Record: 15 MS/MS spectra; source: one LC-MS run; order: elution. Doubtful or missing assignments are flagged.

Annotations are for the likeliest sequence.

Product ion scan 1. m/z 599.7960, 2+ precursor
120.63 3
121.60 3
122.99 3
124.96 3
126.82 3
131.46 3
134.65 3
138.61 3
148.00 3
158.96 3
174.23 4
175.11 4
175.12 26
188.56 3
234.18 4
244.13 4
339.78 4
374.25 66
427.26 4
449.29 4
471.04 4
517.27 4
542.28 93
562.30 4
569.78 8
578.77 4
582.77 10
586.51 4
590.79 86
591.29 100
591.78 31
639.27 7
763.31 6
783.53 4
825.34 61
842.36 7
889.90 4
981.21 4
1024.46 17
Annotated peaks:
175.12 y1 +R
374.25 y3 +KA
542.28 y9++
244.13 b2 +DK
639.27 b5 +IME[+21.9819]
825.34 b7 +AD
1024.46 b9 +KA
590.79 precursor-H2O++
591.29 precursor-NH3++
Assignment: DKIMEADKAR with a sodium ion in place of a proton (+21.982 Da); the site is not settled [60%]

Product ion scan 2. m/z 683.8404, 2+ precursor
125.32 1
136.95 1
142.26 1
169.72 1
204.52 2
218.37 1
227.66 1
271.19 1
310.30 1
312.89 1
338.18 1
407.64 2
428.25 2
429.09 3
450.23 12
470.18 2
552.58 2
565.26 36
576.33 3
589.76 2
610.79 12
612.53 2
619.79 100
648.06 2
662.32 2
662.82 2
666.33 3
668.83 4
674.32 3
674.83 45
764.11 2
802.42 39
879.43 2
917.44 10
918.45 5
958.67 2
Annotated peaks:
576.33 y4
802.42 y6 +PE
917.44 y7 +D
619.79 y10++ +LAD[+21.9819]
450.23 b4
565.26 b5 +D
662.32 b6 +P
610.79 b10++
674.83 precursor-H2O++
Assignment: KLADDPESWRK, carrying a sodium ion in place of a proton (+21.982 Da) at an undetermined site [90%]

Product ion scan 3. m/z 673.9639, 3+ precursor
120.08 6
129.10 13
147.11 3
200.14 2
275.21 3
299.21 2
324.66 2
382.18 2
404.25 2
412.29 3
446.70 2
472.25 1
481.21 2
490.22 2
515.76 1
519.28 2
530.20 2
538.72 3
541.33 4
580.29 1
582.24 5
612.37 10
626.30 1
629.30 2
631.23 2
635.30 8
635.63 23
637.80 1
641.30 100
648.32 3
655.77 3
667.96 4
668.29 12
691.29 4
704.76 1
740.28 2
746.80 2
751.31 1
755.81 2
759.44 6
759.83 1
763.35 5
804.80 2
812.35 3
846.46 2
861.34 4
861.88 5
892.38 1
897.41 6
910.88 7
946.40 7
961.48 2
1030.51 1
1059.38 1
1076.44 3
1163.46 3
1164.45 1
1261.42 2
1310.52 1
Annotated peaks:
147.11 y1 +K
275.21 y2 +K
404.25 y3 +E
519.28 y4 +D
648.32 y5 +E
324.66 y5++
763.35 y6 +D
382.18 y6++
892.38 y7 +E
446.70 y7++
1059.38 y8 +S[+79.9663]
530.20 y8++
631.23 y10++ +SD
704.76 y11++ +F
740.28 y12++ +A
804.80 y13++ +E
861.34 y14++ +L
910.88 y15++ +V
946.40 y16++ +A
200.14 b2 +KA
299.21 b3 +V
412.29 b4 +L
541.33 b5 +E
612.37 b6 +A
759.44 b7 +F
846.46 b8 +S
961.48 b9 +D
751.31 b13++
129.10 y1-H2O
481.21 y8-H3PO4++
1076.44 y9-H3PO4
538.72 y9-H3PO4++
1163.46 y10-H3PO4
582.24 y10-H3PO4++
1310.52 y11-H3PO4
655.77 y11-H3PO4++
691.29 y12-H3PO4++
755.81 y13-H3PO4++
812.35 y14-H3PO4++
861.88 y15-H3PO4++
897.41 y16-H3PO4++
472.25 b9-H2O++
1030.51 b10-H3PO4
515.76 b10-H3PO4++
580.29 b11-H3PO4++
637.80 b12-H3PO4++
759.83 b14-H3PO4++
641.30 precursor-H3PO4+++
667.96 precursor-H2O+++
668.29 precursor-NH3+++
120.08 Imm-F
Assignment: KAVLEAFSDS[+79.9663]EDEDEKK [99%]
Intensity explained: 86%

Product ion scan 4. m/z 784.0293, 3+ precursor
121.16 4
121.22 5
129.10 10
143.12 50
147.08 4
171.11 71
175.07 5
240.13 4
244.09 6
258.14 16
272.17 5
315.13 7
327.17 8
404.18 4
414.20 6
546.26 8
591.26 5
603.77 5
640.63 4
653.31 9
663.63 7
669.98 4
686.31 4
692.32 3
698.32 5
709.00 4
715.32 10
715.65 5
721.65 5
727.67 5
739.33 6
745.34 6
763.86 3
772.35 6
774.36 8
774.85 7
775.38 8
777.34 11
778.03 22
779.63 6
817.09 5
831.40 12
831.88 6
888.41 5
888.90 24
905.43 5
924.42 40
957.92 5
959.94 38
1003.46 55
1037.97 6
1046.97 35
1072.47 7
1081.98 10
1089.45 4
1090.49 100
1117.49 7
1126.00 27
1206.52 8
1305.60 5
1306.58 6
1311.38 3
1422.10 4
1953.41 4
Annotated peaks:
777.34 y7
905.43 y8 +K
546.26 y9++ +W
1206.52 y10 +D
603.77 y10++
1305.60 y11 +V
653.31 y11++
774.36 y13++ +EI
831.40 y14++ +N
888.90 y15++ +D
924.42 y16++ +A
959.94 y17++ +A
1003.46 y18++ +S
1046.97 y19++ +S
698.32 y19+++
1090.49 y20++ +S
1126.00 y21++ +A
171.11 b2 +VA
258.14 b3 +S
1037.97 b20++
129.10 y1-H2O
888.41 y8-NH3
1081.98 y20-NH3++
1117.49 y21-NH3++
240.13 b3-H2O
327.17 b4-H2O
414.20 b5-H2O
143.12 a2
778.03 precursor-H2O+++
147.08 int. SS-CO
175.07 int. SS
244.09 int. NE
Assignment: VASSSAADNEIVDWKANN[+0.9840]SNEK [40%] / VASSSAADNEIVDWKAN[+0.9840]NSNEK [40%] / VASSSAADNEIVDWKANNSN[+0.9840]EK [15%]
Localization is not certain.

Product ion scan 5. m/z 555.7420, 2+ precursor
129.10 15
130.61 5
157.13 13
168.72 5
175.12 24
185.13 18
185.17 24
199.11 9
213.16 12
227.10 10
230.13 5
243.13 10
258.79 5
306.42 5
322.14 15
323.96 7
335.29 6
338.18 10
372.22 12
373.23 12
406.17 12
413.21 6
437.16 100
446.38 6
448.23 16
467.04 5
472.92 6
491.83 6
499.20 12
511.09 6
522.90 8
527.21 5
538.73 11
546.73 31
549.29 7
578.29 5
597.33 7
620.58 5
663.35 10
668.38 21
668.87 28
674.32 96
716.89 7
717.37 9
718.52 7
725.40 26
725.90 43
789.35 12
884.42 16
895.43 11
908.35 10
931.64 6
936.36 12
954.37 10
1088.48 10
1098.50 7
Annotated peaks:
175.12 y1 +R
448.23 y3 +SW
674.32 y5 +PE
789.35 y6 +D
499.20 y8++ +AD[+21.9819]
185.13 b2 +LA
322.14 b3 +D[+21.9819]
437.16 b4 +D
936.36 b8
908.35 y7-H2O
157.13 a2
546.73 precursor-H2O++
199.11 int. PE-CO
227.10 int. PE
Assignment: LADDPESWR with a sodium ion in place of a proton (+21.982 Da) (unlocalised) [90%]

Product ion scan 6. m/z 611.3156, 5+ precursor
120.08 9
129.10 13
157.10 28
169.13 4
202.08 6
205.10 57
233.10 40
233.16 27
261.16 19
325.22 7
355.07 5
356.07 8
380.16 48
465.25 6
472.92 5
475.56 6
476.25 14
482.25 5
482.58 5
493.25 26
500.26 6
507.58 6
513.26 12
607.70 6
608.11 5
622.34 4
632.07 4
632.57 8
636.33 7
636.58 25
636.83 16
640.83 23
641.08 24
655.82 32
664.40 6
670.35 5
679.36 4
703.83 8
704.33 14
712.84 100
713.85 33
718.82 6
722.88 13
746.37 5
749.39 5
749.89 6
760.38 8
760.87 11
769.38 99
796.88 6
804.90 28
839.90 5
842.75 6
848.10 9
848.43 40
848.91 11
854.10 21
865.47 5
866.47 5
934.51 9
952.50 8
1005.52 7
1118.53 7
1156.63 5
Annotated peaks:
655.82 y11++
712.84 y12++ +N
475.56 y12+++
769.38 y13++ +L
513.26 y13+++
804.90 y14++ +A
854.10 y23+++
233.10 b2 +TM
380.16 b3 +F
493.25 b4 +L
622.34 b11++
679.36 b12++ +N
722.88 b13++ +S
129.10 y1-H2O
703.83 y12-H2O++
704.33 y12-NH3++
760.38 y13-H2O++
760.87 y13-NH3++
839.90 y15-NH3++
670.35 b12-H2O++
749.39 b14-H2O++
749.89 b14-NH3++
205.10 a2
465.25 a4
607.70 precursor-H2O^5
202.08 int. SN
233.16 int. FL-CO
261.16 int. FL
325.22 int. PVK
664.40 int. PVKPLE
120.08 Imm-F
Assignment: TMFLPVKPLESNSALNSQN[-17.0265]EHTEVQKK [10%] / TMFLPVKPLESNSALNSQ[-17.0265]NEHTEVQKK [5%] / TMFLPVKPLESNSALNSQNEHTEVQ[-17.0265]KK [5%]
Localization is not certain.

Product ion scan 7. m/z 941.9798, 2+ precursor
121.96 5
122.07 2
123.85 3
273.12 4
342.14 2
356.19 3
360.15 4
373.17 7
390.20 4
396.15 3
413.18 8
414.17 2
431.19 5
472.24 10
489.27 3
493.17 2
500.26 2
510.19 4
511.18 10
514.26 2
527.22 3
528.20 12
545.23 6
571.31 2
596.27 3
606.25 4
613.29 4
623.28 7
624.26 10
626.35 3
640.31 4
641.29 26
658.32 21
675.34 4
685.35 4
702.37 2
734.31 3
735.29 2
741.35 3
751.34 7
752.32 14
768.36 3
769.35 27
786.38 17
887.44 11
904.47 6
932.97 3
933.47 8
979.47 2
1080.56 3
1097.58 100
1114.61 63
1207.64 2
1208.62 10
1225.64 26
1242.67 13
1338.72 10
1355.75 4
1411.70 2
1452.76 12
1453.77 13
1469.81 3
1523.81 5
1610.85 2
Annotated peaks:
390.20 y3 +NEK
489.27 y4 +V
702.37 y6 +NV
904.47 y8 +TT
1114.61 y10 +PI
1242.67 y11 +Q
1355.75 y12 +L
1452.76 y13 +N[-17.0265]
1523.81 y14 +A
1610.85 y15 +S
360.15 b4
431.19 b5 +A
528.20 b6 +N[-17.0265]
641.29 b7 +L
769.35 b8 +Q
979.47 b10 +PI
373.17 y3-NH3
472.24 y4-NH3
571.31 y5-NH3
685.35 y6-NH3
887.44 y8-NH3
1097.58 y10-NH3
1225.64 y11-NH3
1338.72 y12-NH3
342.14 b4-H2O
413.18 b5-H2O
510.19 b6-H2O
511.18 b6-NH3
623.28 b7-H2O
624.26 b7-NH3
751.34 b8-H2O
752.32 b8-NH3
613.29 a7
741.35 a8
932.97 precursor-H2O++
933.47 precursor-NH3++
626.35 int. PITTNV
1453.77 y13 M+1
Assignment: SANSAN[-17.0265]LQPITTNVVNEK [25%] / SANSANLQ[-17.0265]PITTNVVNEK [25%] / SANSANLQPITTNVVN[-17.0265]EK [15%] / SANSANLQPITTN[-17.0265]VVNEK [5%]
Localization is not certain.

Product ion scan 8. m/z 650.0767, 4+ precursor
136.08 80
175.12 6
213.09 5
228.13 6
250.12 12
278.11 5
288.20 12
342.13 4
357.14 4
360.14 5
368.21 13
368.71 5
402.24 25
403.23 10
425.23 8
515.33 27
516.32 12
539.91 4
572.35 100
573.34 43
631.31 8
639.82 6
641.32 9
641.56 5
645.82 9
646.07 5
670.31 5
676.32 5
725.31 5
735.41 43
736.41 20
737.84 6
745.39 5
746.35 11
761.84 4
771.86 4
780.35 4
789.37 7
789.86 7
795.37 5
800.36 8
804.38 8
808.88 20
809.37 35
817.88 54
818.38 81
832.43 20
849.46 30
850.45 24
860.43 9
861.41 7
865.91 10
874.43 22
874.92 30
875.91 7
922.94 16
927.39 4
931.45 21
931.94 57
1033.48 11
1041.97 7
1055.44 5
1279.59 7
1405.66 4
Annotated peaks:
175.12 y1 +R
288.20 y2 +I
402.24 y3 +N
515.33 y4 +L
572.35 y5 +G
735.41 y6 +Y
368.21 y6++
849.46 y7 +N
425.23 y7++
360.14 b3 +ETE
725.31 b6 +VHE
1279.59 b11
746.35 b13++ +PD
789.86 b14++ +S
818.38 b15++ +G
874.92 b16++ +L
931.94 b17++ +N
1041.97 b19++ +YG
832.43 y7-NH3
213.09 b2-H2O
342.13 b3-H2O
631.31 b11-H2O++
737.84 b13-NH3++
809.37 b15-H2O++
865.91 b16-H2O++
922.94 b17-H2O++
1033.48 b19-NH3++
645.82 precursor-NH3++++
228.13 int. LN
250.12 int. NY-CO
278.11 int. NY
357.14 int. PDSG
136.08 Imm-Y
646.07 precursor-NH3++++ M+1
Assignment: ETEVHEKPSQ[+0.9840]LPDSGLNYGLNIR [50%] / ETEVHEKPSQLPDSGLN[+0.9840]YGLNIR [20%] / ETEVHEKPSQLPDSGLNYGLNIR as its M+1 isotope [15%]

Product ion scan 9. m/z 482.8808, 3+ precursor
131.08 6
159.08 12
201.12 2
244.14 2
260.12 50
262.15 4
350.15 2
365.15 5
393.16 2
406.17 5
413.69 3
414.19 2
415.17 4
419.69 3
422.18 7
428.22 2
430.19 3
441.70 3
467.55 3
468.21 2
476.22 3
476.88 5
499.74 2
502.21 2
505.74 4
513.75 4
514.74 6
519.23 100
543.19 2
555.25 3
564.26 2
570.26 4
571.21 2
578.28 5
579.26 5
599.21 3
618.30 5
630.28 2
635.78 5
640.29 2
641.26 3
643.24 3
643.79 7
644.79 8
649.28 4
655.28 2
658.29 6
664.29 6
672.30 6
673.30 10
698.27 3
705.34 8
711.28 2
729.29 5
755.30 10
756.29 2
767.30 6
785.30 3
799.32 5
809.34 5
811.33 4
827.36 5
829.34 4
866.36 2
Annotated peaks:
262.15 y2 +SR
422.18 y3 +C[+57.0215]
519.23 y4 +P
260.12 y4++
618.30 y5 +V
705.34 y6 +S
579.26 y10++
644.79 y11++ +M
430.19 y11+++
673.30 y12++ +G
159.08 b2 +TG
643.24 b6
829.34 b8 +VS
244.14 y2-H2O
502.21 y4-NH3
570.26 y10-H2O++
635.78 y11-H2O++
664.29 y12-H2O++
811.33 b8-H2O
131.08 a2
476.88 precursor-H2O+++
201.12 int. SL
Assignment: TGMESLVSVPC[+57.0215]SR, carrying an aluminium ion in place of three protons (+23.958 Da) at an undetermined site [90%]

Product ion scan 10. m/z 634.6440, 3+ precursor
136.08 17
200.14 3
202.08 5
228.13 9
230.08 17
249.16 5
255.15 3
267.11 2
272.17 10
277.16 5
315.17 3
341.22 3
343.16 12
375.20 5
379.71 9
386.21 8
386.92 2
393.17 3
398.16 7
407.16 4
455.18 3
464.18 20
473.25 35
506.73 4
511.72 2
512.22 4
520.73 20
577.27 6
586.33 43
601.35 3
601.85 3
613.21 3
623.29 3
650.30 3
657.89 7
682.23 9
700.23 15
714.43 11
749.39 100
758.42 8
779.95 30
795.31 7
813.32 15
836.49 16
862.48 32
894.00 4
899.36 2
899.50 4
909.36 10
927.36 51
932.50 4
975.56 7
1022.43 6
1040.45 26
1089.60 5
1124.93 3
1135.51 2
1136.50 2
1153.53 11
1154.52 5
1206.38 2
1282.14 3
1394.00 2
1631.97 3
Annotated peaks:
272.17 y2 +PR
386.21 y3 +N
473.25 y4 +S
586.33 y5 +L
749.39 y6 +Y
375.20 y6++
862.48 y7 +L
975.56 y8 +L
1089.60 y9 +N
601.85 y10++ +I
267.11 b2 +EH
613.21 b6
700.23 b7 +S
813.32 b8 +I
407.16 b8++
927.36 b9 +N
464.18 b9++
1040.45 b10 +L
520.73 b10++
1153.53 b11 +L
577.27 b11++
255.15 y2-NH3
682.23 b7-H2O
795.31 b8-H2O
398.16 b8-H2O++
909.36 b9-H2O
455.18 b9-H2O++
1022.43 b10-H2O
511.72 b10-H2O++
512.22 b10-NH3++
1135.51 b11-H2O
1136.50 b11-NH3
650.30 b12-NH3++
200.14 int. IN-CO
202.08 int. SN
228.13 int. IN
249.16 int. LY-CO
277.16 int. LY
315.17 int. SIN
341.22 int. INL
136.08 Imm-Y
Assignment: EHCDAGSINLLYLSNPR [99%]
Intensity explained: 77%

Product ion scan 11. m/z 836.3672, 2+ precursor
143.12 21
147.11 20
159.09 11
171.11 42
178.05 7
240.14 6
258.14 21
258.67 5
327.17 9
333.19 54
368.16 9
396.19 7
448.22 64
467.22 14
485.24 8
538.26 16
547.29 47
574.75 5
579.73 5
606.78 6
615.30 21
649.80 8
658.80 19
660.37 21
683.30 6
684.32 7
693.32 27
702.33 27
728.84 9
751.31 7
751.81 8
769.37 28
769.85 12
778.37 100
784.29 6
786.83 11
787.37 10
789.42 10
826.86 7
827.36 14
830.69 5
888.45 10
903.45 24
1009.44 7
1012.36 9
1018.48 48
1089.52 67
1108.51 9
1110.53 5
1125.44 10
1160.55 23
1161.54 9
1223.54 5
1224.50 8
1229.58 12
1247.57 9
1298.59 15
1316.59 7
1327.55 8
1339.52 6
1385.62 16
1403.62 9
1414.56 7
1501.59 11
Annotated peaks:
147.11 y1 +K
333.19 y2 +W
448.22 y3 +D
547.29 y4 +V
660.37 y5 +I
789.42 y6 +E
903.45 y7 +N
1018.48 y8 +D
1089.52 y9 +A
1160.55 y10 +A
1327.55 y11 +S[+79.9663]
751.31 y13++ +SS
786.83 y14++ +A
171.11 b2 +VA
258.14 b3 +S
1012.36 b10
1125.44 b11 +I
1224.50 b12 +V
1339.52 b13 +D
1229.58 y11-H3PO4
615.30 y11-H3PO4++
1316.59 y12-H3PO4
658.80 y12-H3PO4++
702.33 y13-H3PO4++
240.14 b3-H2O
327.17 b4-H2O
485.24 b6-H3PO4
143.12 a2
787.37 precursor-H3PO4++
827.36 precursor-H2O++
159.09 Imm-W
751.81 y13++ M+1
Assignment: VASSS[+79.9663]AADNEIVDWK [95%] / VASS[+79.9663]SAADNEIVDWK [5%]
Localization is not certain.
Intensity explained: 63%

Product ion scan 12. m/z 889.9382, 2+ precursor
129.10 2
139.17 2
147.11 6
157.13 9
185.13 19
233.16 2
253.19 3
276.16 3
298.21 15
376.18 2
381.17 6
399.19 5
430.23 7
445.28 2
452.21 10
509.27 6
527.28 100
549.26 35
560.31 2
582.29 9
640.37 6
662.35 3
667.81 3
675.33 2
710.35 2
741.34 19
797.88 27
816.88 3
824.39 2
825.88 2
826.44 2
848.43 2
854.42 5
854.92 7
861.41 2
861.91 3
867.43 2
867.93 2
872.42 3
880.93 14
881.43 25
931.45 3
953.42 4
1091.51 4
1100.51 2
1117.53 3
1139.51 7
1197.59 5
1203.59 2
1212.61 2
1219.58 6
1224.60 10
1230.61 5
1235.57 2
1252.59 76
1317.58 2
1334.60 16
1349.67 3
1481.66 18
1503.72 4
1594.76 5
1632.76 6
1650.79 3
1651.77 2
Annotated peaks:
147.11 y1 +K
276.16 y2 +E
430.23 y4 +PG
527.28 y5 +P
640.37 y6 +L
826.44 y7 +W
1197.59 y10 +QNE
1334.60 y11 +D[+21.9819]
667.81 y11++
1481.66 y12 +F
741.34 y12++
1594.76 y13 +L
797.88 y13++
854.42 y14++ +L
185.13 b2 +AL
298.21 b3 +L
445.28 b4 +F
582.29 b5 +D[+21.9819]
710.35 b6 +Q
824.39 b7 +N
953.42 b8 +E
1139.51 b9 +W
1252.59 b10 +L
1503.72 b13 +PPG
1632.76 b14 +E
129.10 y1-H2O
509.27 y5-H2O
1317.58 y11-NH3
1235.57 b10-NH3
157.13 a2
1224.60 a10
880.93 precursor-H2O++
881.43 precursor-NH3++
381.17 int. PPGE
854.92 y14++ M+1
Assignment: ALLFDQNEWLPPGEK plus a sodium ion in place of a proton (+21.982 Da), site not determined [90%]

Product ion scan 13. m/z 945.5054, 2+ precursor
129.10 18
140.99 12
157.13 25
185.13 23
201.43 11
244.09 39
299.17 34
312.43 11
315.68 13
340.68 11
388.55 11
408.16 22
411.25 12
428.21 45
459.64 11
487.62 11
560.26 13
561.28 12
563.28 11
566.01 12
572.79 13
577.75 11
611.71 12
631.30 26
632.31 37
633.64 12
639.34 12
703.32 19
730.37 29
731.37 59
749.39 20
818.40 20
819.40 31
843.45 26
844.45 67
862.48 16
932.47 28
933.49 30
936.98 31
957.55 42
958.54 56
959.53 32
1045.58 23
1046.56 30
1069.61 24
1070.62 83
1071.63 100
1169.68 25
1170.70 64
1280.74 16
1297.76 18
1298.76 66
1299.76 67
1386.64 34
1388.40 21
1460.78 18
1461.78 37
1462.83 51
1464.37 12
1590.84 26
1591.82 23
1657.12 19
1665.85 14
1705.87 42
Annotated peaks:
1590.84 y15
185.13 b2 +LA
299.17 b3 +N
703.32 b7
1169.68 y11-NH3
1299.76 y12-H2O
157.13 a2
1170.70 y11-NH3 M+1
Assignment: LANGDTMRSAIKQIASGR as its M+1 isotope [25%]

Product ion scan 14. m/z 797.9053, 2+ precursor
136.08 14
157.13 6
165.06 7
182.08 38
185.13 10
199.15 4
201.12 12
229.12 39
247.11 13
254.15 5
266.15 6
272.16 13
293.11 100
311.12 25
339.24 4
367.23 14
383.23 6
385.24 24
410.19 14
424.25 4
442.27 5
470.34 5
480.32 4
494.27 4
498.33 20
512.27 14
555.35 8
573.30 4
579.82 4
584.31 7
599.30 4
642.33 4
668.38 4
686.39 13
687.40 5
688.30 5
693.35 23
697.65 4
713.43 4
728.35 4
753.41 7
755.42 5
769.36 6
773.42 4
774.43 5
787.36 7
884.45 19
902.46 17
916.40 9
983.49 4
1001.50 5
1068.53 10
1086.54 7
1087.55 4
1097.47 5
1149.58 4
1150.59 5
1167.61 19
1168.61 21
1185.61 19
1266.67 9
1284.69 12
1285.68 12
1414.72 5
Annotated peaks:
182.08 y1 +Y
311.12 y2 +E
410.19 y3 +V
693.35 y6 +PSV
1097.47 y10
185.13 b2 +AI
272.16 b3 +S
385.24 b4 +L
498.33 b5 +L
555.35 b6 +G
686.39 b7 +M
773.42 b8 +S
902.46 b9 +E
1086.54 b11 +PS
1185.61 b12 +V
1284.69 b13 +V
293.11 y2-H2O
254.15 b3-H2O
367.23 b4-H2O
480.32 b5-H2O
668.38 b7-H2O
755.42 b8-H2O
884.45 b9-H2O
1068.53 b11-H2O
1167.61 b12-H2O
1266.67 b13-H2O
157.13 a2
470.34 a5
199.15 int. VV
201.12 int. IS
229.12 int. VE
383.23 int. PSVV
512.27 int. PSVVE
136.08 Imm-Y
1168.61 b12-H2O M+1
1285.68 b13 M+1
Assignment: AISLLGMSEPSVVEY [99%]
Intensity explained: 80%
Peptide ends: one end was not made by the enzyme

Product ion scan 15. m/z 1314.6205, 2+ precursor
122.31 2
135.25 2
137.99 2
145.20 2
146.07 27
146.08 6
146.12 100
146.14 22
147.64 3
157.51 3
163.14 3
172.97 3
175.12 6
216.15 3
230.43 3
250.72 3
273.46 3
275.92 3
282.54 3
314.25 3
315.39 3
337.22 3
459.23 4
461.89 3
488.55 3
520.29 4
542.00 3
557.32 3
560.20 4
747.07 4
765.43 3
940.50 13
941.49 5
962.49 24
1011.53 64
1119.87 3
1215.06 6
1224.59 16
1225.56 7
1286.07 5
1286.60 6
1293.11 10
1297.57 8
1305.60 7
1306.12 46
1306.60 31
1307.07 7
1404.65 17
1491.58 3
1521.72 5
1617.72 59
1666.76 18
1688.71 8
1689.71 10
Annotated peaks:
175.12 y1 +R
520.29 y4 +TLM
940.50 y8
1011.53 y9 +A
1404.65 y12 +FMD
1666.76 y14 +FD
962.49 b9
1224.59 b11 +FD
1617.72 b14 +FMD
1305.60 precursor-H2O++
1306.12 precursor-NH3++
Assignment: SLGINNLLDFDFMDAPPPETLMR plus a sodium ion in place of a proton (+21.982 Da), site not determined [35%]

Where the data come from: Species of origin: Schizosaccharomyces pombe. The sample: strain: h- cwf28-TAP::KanMX4; genotype: Cwf28 C-terminally TAP-tagged; material: tandem affinity purification eluate from cells; treatment: bait: Cwf28-TAP; medium: YE + 5S, 32 °C; extract: tandem affinity purification, tryptic digest. Enzyme: trypsin. The spectra come from LTQ Orbitrap Elite, and fragmentation was by HCD.